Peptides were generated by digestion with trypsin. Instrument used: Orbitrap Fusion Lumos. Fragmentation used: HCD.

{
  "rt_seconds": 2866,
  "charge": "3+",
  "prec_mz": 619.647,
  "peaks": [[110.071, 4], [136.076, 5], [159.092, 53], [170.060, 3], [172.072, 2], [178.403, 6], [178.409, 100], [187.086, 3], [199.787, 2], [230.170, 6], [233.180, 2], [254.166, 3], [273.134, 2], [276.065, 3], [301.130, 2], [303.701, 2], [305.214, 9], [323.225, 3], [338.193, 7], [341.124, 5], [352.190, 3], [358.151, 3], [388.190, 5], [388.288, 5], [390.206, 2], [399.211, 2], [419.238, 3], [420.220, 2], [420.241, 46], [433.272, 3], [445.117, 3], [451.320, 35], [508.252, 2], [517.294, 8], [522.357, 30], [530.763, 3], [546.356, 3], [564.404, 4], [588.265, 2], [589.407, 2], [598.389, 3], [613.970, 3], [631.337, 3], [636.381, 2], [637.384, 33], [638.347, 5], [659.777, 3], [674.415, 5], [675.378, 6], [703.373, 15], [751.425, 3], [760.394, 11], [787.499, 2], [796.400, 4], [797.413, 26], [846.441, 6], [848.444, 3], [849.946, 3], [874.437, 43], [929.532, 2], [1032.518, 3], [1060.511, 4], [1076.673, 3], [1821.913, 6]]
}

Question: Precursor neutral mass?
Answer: 1855.919 Da [(m/z − 1.00728) × 3].

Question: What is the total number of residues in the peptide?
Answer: It contains 10 residues.

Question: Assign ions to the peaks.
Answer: 451.320 (y1 +K(+304.21)); 522.357 (y2 +A); 637.384 (y3 +D); 797.413 (y4 +C(+57.02)); 399.211 (y4 2+); 420.241 (b1 +(+304.21)-D); 517.294 (b2 +P); 703.373 (b3 +W); 760.394 (b4 +G); 874.437 (b5 +N); 1060.511 (b6 +W); 390.206 (y4-H2O 2+); 675.378 (a3); 846.441 (a5); 1032.518 (a6); 613.970 (precursor-NH3 3+); 172.072 (int(GN)); 273.134 (int(NW-CO)); 276.065 (int(C(+57.02)D)); 301.130 (int(NW)); 358.151 (int(WGN)); 159.092 (imm W); 305.214 (whole tag)

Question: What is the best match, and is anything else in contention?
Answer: {"(+304.21)-DPWGNWC(+57.02)DAK(+304.21)": 0.99}

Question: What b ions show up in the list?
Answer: b1, b2, b3, b4, b5 and b6.

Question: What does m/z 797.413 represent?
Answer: The signal at m/z 797.413 corresponds to y4, namely the last 4 residues (CDAK), charge 1+.

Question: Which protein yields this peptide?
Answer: Deubiquitinase MYSM1 (MYSM1, Q5VVJ2), residues 507 to 516.